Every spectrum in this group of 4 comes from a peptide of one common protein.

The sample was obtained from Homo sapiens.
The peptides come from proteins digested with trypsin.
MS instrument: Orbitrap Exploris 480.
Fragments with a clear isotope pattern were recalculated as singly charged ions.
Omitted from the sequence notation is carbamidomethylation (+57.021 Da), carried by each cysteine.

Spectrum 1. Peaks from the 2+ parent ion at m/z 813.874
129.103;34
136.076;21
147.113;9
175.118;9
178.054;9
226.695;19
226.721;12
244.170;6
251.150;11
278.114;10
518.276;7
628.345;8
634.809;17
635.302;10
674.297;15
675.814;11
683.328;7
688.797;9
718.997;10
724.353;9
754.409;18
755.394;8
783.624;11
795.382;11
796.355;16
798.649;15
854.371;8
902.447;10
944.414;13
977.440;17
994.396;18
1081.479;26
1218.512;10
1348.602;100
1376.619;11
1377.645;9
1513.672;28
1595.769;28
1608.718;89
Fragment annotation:
175.118 → y1
944.414 → y7
1081.479 → y8
1218.512 → y9
1376.619 → y11
688.797 → y11^2+
1513.672 → y12
251.150 → b2
683.328 → b6
Best candidate: IHTGHHSSMFWMR
P(correct): 99%

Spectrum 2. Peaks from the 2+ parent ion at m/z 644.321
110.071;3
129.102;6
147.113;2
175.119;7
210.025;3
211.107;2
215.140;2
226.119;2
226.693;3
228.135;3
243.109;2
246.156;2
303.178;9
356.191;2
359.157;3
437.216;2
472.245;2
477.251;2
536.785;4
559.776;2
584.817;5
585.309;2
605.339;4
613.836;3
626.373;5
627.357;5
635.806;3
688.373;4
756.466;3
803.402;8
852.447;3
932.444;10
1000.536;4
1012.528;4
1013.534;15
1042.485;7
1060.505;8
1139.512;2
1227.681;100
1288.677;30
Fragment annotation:
175.119 → y1
246.156 → y2
688.373 → y6
803.402 → y7
932.444 → y8
1060.505 → y9
228.135 → b2
356.191 → b3
1042.485 → b9
211.107 → b2-NH3
635.806 → precursor-NH3^2+
Best candidate: LNQEDNTNLAR
P(correct): 99%

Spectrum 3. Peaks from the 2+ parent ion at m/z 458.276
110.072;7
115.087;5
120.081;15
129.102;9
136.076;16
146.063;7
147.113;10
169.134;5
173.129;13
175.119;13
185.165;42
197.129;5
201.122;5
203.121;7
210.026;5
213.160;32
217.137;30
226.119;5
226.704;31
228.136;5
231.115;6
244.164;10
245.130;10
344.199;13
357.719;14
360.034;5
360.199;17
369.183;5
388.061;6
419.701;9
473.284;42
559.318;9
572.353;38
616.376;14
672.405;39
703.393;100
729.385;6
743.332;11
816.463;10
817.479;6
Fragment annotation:
175.119 → y1
360.199 → y4
473.284 → y5
572.353 → y6
703.393 → y7
213.160 → b2
344.199 → b3
185.165 → a2
203.121 → internal MV-CO
217.137 → internal LM-CO
231.115 → internal MV
245.130 → internal LM
Best candidate: VLMVLGAGR
P(correct): 99%

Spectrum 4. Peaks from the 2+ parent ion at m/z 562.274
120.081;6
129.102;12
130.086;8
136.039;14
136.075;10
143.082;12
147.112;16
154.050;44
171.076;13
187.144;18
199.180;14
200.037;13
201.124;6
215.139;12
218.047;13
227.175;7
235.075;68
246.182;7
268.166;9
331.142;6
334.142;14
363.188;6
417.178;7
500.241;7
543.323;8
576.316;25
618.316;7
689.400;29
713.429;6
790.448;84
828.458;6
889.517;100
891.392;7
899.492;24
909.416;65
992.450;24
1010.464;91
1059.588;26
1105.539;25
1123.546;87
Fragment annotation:
147.112 → y1
363.188 → y3
500.241 → y4
909.416 → y8
1010.464 → y9
215.139 → b2
129.102 → y1-H2O
130.086 → y1-NH3
992.450 → y9-H2O
187.144 → a2
1123.546 → precursor
Best candidate: ITGTNHHSEK
P(correct): 90%

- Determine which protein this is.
  Protein arginine N-methyltransferase 5 (PRMT5, O14744).

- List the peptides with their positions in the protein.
  LNQEDNTNLAR (126-136), IHTGHHSSMFWMR (142-154), ITGTNHHSEK (266-275), VLMVLGAGR (360-368).

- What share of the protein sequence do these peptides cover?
  7% (43 of 637 residues).